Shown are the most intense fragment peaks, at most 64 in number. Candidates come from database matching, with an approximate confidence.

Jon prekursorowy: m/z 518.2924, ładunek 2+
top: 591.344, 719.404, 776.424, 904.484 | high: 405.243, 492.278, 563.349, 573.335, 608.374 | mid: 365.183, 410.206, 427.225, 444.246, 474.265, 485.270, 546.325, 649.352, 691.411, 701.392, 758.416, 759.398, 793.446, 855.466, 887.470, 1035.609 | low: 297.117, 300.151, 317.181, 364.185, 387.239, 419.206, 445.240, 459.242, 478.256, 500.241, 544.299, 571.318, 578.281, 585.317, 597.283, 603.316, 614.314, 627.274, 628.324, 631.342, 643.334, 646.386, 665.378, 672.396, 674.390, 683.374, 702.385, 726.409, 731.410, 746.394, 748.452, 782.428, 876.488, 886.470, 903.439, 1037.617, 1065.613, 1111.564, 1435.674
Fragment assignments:
- 300.15: y3-NH3
- 317.18: y3
- 364.19: internal-YLS
- 387.24: b3-H2O
- 405.24: b3
- 427.23: y4-H2O
- 445.24: y4
- 474.27: b4-H2O
- 492.28: b4
- 544.30: y5
- 563.35: a5
- 573.34: b5-H2O
- 591.34: b5
- 614.31: y6-NH3
- 631.34: y6
- 691.41: a6
- 701.39: b6-H2O
- 702.39: b6-NH3
- 719.40: b6
- 726.41: y7-H2O
- 758.42: b7-H2O
- 759.40: b7-NH3
- 776.42: b7
- 876.49: a8
- 886.47: b8-H2O
- 887.47: b8-NH3
- 904.48: b8
Suggested sequence: KYLSVQGQL [firm]
PTMs: none
Calculated monoisotopic mass: 1034.5760 Da
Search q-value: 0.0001
Residues the ladder does not order: K1-L3

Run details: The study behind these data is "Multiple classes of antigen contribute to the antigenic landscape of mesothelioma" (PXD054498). Material from Homo sapiens was analysed. Pleural effusion cells lysed; HLA class I complexes immunoprecipitated with W6/32 on Protein A resin, eluted with 10% acetic acid, filtered through a 5 kDa cutoff; Evosep One Whisper 20 SPD, timsTOF Pro 2 DDA with iRT peptides. The sample: material: pleural effusion cells; clinical group: epithelioid malignant pleural mesothelioma; extract: HLA class I peptides (W6/32 immunoprecipitation). Data were acquired on peptides that had not been treated with a protease. These spectra were measured on Bruker Daltonics timsTOF series.